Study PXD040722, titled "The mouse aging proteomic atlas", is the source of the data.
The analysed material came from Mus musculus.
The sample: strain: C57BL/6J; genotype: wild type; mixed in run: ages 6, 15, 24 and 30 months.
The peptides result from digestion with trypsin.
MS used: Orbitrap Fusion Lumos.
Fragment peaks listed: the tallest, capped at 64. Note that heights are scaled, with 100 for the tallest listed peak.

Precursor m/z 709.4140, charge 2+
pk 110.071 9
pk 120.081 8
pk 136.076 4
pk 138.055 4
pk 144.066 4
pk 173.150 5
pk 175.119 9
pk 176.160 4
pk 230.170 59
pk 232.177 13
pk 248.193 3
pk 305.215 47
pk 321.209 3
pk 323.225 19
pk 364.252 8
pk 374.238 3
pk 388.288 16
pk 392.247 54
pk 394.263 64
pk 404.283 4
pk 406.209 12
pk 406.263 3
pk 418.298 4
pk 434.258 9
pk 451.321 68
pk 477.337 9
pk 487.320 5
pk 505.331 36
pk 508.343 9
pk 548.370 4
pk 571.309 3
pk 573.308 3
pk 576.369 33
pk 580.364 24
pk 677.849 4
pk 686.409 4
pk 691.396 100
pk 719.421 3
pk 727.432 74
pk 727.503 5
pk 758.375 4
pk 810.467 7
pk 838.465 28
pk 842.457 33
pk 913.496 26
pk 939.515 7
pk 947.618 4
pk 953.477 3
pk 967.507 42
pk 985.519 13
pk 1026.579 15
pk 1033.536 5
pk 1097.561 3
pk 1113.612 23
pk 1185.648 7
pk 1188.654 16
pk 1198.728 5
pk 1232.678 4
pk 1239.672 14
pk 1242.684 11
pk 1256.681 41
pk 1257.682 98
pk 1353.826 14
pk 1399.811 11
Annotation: F immonium (120.081), cleaved tag (305.215), a1 (364.252), b1 (392.247), y1 (451.321), a2 (477.337), b2-H2O (487.320), b2 (505.331), a3 (548.370), b3 (576.369), y2 (580.364), b4 (691.396), y3 (727.432), a5 (810.467), b5 (838.465), y4 (842.457), y5 (913.496), a6 (939.515), b6 (967.507), y6 (1026.579)
Possible peptides: {"(+304.21)-SLADFEK(+304.21)": "99%"}
Mods: a TMTpro tag on the N-terminus and a TMTpro tag on K7; Formula: C52[13C]14H106N10[15N]4O19; Calculated monoisotopic mass: 1416.8110 Da; Intensity explained: 53%; Bonds covered: 6 of 6; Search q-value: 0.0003; Source protein: 26S proteasome non-ATPase regulatory subunit 11 (Psmd11, Q8BG32); Location: 298-304; Protein's organism: Mus musculus; Precursor neutral mass: 1416.813 Da